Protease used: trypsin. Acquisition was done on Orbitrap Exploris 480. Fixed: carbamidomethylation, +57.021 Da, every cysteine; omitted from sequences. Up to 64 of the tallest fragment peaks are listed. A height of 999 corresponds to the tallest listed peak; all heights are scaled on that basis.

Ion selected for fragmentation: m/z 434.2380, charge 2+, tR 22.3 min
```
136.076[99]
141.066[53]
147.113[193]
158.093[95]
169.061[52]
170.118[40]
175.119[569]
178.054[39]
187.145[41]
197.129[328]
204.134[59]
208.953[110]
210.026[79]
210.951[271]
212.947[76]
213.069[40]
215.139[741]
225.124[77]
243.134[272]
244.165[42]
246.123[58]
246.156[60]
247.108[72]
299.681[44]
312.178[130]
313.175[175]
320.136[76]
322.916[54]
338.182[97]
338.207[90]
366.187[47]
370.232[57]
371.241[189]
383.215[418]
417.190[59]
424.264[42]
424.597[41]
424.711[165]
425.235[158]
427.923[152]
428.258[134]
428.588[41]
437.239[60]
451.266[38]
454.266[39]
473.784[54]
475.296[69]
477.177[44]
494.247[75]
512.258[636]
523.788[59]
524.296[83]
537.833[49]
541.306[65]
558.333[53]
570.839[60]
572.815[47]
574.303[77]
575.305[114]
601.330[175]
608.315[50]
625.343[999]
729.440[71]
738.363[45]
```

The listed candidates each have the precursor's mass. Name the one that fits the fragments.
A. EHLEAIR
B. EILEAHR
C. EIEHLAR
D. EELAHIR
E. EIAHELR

EILEAHR, option B.

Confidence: almost certain
Ion assignments: y1 (175.119); y2 (312.178); y3 (383.215); y4 (512.258); y5 (625.343); y5 2+ (313.175); b2 (243.134); y1-NH3 (158.093); y3-NH3 (366.187); y4-H2O (494.247); y5-NH3 (608.315); b2-H2O (225.124); b3-H2O (338.207); a2 (215.139); precursor-H2O 2+ (425.235)